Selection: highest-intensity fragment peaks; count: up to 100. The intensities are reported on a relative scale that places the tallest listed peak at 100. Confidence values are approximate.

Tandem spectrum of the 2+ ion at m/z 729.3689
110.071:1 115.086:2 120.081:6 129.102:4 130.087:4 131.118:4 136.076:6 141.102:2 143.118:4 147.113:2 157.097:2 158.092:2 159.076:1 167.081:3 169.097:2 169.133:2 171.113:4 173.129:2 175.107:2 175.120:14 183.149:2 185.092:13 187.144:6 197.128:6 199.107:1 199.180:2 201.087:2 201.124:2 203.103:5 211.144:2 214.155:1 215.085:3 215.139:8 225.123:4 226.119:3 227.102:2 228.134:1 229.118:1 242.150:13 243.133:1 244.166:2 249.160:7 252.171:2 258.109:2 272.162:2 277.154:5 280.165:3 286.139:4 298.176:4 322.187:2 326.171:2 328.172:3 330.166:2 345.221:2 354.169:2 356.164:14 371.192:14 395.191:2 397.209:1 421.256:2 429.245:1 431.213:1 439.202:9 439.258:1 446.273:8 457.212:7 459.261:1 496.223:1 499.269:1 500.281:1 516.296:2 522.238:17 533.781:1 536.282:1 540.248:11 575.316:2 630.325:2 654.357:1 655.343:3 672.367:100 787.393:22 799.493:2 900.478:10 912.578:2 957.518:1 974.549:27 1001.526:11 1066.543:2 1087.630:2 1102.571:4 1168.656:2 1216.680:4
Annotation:
- 175.120: y1+
- 345.221: y3+
- 446.273: y4+
- 575.316: y5+
- 672.367: y6+
- 787.393: y7+
- 900.478: y8+
- 1001.526: y9+
- 1102.571: y10+
- 356.164: b3+
- 457.212: b4+
- 158.092: y1-NH3+
- 429.245: y4-NH3+
- 654.357: y6-H2O+
- 655.343: y6-NH3+
- 439.202: b4-H2O+
- 540.248: b5-H2O+
- 215.085: a2+
- 328.172: a3+
- 143.118: int GI-CO
- 159.076: int TG
- 171.113: int GI
- 175.107: int TT-CO
- 185.092: int TT-H2O
- 187.144: int LT-CO
- 197.128: int LT-H2O
- 199.107: int PE-CO
- 201.124: int ID-CO
- 203.103: int TT
- 215.139: int LT
- 227.102: int PE
- 229.118: int ID
- 272.162: int TGI
- 326.171: int IDP
- 330.166: int TID
- 431.213: int TTID
Peptide candidates: {"C[Pyro-carbamidomethyl]VLTTIDPETGIR": "70%"}

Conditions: The study covers Spodoptera frugiperda and Trichoplusia ni. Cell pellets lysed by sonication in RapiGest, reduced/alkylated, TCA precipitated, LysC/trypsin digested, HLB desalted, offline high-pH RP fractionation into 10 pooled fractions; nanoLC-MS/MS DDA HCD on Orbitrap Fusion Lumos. Recorded for this sample: strain: Sf21; material: cells; extract: tryptic peptides, high pH reversed-phase prefractionated; method: MaxQuant Andromeda peak list, HCD FTMS. Proteins were subjected to digestion with trypsin. The software merged each recognised isotope cluster into one peak at charge 1.